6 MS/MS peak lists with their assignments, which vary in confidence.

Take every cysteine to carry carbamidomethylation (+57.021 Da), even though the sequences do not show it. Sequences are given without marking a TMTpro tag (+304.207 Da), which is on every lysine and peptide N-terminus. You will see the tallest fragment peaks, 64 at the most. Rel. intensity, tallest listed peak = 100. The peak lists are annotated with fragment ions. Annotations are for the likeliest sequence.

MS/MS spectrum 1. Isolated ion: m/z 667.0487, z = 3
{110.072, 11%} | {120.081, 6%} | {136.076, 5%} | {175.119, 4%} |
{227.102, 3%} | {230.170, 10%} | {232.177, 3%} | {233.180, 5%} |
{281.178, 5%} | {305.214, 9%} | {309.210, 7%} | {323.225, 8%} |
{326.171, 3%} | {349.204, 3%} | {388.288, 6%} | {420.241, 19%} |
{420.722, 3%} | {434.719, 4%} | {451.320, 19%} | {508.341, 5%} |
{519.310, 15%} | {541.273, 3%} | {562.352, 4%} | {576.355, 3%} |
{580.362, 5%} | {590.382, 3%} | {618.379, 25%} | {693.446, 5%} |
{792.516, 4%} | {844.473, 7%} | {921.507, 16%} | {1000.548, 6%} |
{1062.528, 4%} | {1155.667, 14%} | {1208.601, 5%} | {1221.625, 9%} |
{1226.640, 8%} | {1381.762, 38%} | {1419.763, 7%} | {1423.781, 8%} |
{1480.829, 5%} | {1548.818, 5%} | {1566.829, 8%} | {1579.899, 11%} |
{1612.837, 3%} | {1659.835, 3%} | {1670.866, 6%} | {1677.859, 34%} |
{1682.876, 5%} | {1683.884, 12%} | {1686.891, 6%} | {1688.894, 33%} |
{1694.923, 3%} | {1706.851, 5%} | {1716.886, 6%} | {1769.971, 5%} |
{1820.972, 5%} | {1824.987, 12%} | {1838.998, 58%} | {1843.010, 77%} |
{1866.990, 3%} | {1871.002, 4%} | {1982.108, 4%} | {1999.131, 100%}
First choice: unknown
Observed mass: 1998.124 Da

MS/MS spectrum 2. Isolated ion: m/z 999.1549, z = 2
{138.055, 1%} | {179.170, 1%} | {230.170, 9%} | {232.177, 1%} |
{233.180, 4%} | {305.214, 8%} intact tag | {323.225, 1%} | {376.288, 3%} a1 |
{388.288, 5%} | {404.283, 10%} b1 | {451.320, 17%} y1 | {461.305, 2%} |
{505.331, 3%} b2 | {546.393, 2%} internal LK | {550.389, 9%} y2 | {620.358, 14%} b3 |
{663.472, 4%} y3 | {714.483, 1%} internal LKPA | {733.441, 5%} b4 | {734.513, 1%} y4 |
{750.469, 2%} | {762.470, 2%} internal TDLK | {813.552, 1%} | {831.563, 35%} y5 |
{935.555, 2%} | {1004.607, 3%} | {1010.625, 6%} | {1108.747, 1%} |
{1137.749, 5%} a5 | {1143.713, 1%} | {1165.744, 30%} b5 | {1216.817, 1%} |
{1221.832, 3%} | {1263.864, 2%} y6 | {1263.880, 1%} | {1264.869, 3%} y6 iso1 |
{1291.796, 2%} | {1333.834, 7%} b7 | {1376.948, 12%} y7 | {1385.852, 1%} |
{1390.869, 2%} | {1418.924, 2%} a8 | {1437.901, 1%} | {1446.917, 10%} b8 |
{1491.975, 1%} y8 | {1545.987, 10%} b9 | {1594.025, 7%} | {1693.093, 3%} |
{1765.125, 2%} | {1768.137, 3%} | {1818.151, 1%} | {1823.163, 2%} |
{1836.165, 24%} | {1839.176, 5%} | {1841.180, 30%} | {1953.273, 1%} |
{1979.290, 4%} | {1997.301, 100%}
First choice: VTDLKPAIVK as its M+1 isotope
Certainty: firm, 99%
Lower-ranked matches: none
Share of listed intensity explained: 45%; Observed mass: 1996.295 Da (M+1 peak)

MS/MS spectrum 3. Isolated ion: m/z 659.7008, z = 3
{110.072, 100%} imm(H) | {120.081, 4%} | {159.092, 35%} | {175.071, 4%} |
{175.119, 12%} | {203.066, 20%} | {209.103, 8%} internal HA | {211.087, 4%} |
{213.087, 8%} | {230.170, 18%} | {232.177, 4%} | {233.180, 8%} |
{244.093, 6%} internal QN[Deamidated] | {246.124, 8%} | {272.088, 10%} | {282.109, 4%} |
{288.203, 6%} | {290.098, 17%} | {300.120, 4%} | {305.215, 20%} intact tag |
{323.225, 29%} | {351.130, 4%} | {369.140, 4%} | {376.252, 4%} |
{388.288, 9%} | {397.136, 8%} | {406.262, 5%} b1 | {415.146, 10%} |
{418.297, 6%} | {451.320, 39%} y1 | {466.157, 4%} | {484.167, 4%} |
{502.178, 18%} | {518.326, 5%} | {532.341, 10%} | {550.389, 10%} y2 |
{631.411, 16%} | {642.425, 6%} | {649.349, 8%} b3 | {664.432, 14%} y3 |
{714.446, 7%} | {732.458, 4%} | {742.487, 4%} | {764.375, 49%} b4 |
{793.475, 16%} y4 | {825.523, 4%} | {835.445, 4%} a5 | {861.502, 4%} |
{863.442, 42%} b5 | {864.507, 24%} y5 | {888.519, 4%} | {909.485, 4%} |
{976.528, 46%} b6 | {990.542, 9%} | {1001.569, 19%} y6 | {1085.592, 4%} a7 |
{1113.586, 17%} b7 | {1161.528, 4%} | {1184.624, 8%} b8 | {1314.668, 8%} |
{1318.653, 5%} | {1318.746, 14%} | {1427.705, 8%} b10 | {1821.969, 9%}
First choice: TQN[Deamidated]DVLHAENVK
Certainty: fair, 65%
Lower-ranked matches: TQ[Deamidated]NDVLHAENVK [speculative, 30%]
Observed mass: 1976.081 Da

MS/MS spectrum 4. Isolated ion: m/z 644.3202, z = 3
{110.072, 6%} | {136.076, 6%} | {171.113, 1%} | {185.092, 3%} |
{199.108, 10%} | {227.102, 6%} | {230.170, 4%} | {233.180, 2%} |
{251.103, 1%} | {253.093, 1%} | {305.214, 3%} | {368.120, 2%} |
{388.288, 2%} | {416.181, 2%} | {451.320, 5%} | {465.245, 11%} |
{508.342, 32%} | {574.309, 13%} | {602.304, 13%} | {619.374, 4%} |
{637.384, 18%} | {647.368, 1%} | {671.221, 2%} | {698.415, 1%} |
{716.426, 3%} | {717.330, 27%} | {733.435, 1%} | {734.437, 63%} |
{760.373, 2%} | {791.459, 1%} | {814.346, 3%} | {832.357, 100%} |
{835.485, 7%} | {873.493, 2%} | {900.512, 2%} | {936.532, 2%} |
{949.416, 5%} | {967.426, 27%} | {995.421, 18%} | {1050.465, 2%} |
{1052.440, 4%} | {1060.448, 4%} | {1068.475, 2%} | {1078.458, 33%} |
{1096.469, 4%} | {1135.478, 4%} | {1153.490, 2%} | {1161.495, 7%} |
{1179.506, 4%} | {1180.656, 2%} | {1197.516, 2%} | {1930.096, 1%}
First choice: no reliable match
Observed mass: 1929.939 Da

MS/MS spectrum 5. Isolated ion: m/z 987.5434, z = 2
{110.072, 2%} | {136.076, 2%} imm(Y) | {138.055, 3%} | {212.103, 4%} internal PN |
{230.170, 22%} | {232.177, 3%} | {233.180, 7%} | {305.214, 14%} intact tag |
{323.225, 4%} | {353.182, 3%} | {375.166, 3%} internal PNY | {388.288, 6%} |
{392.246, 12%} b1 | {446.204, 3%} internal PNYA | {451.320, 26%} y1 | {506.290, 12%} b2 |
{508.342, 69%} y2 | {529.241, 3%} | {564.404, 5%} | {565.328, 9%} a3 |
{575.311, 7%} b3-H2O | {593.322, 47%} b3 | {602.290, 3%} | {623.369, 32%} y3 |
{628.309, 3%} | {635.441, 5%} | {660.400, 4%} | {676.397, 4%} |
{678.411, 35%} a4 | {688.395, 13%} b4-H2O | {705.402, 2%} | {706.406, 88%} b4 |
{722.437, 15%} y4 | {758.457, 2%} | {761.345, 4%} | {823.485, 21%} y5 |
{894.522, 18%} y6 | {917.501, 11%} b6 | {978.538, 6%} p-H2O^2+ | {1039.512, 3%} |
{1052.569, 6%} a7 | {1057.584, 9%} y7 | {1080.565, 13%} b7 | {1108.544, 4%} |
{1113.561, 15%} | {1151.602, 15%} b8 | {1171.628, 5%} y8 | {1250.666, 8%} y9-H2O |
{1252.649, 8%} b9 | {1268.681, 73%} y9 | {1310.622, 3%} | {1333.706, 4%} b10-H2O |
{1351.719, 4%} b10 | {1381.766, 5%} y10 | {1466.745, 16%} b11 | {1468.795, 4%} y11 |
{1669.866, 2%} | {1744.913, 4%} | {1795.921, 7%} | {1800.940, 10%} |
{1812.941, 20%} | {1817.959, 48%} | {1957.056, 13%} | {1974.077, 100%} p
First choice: SNSLPNYATVN[Deamidated]GK
Certainty: firm, 99%
Lower-ranked matches: none
Mass error: +0.4 ppm; Share of listed intensity explained: 77%; Observed mass: 1973.072 Da

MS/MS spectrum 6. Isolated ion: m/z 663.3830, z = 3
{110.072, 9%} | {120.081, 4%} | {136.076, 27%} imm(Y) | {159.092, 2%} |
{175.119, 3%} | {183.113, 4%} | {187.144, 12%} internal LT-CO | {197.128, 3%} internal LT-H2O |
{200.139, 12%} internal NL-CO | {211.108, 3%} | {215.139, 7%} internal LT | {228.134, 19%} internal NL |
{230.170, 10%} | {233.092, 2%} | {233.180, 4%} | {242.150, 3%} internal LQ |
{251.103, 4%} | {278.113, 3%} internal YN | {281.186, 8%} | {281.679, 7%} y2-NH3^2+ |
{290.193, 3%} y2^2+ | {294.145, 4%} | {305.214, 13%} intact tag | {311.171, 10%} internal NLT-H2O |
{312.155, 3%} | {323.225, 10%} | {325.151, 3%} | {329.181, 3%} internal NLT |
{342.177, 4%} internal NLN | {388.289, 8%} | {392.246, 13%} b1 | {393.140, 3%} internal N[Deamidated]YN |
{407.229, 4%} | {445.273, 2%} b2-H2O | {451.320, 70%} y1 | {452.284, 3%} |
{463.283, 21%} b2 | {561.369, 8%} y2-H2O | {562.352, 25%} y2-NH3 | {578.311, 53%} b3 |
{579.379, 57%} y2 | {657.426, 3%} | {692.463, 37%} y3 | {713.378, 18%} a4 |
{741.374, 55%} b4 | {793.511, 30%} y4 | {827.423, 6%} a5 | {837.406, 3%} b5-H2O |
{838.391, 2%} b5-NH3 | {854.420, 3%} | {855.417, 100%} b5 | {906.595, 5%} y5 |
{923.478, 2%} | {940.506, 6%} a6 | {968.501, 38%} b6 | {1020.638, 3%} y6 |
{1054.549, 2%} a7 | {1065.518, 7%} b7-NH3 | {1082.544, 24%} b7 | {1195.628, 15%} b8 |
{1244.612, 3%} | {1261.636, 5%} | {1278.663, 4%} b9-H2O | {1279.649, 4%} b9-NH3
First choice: SAN[Deamidated]YNLNLTLQK
Certainty: firm, 99%
Lower-ranked matches: none
Mass error: +1.8 ppm; Share of listed intensity explained: 88%; Observed mass: 1987.127 Da

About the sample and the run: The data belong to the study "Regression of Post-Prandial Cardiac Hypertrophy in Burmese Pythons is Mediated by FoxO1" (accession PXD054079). This sample is of Python bivittatus origin. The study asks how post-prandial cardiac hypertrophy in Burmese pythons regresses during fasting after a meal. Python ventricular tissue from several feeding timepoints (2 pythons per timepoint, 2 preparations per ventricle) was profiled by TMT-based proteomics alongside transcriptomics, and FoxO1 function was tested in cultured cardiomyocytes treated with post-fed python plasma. Digestion protease: trypsin. Acquisition was done on Q Exactive HF-X. Fragments with a clear isotope pattern were recalculated as singly charged ions.